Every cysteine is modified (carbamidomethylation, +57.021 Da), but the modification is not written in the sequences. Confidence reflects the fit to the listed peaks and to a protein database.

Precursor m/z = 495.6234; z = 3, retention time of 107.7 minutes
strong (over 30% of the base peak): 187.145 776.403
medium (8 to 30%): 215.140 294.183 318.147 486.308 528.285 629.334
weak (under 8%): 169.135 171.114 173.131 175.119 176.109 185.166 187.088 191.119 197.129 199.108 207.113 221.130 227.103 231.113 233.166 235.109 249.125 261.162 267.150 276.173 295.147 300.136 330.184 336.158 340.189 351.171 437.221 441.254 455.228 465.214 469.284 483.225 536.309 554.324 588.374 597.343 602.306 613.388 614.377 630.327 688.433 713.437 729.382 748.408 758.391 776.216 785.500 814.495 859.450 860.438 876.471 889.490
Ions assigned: 175.119 y1, 191.119 a2, 469.284 y4-NH3, 486.308 y4, 597.343 y5-NH3, 713.437 y6
Top hit: AFPELLTVQPTIR - very likely
PTMs: none
Formula: C69H113N17O19
Precursor error: +5.7 ppm
Species: Bombyx mori
Measured neutral mass: 1483.848 Da

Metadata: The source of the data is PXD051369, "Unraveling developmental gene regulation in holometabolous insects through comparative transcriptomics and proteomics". The material is from Bombyx mori. Experimental condition: material: whole animal; time: egg, freshly laid (white); stage: egg. The proteins had been digested by trypsin. Note that the data were acquired on Orbitrap Exploris 480 with HCD fragmentation.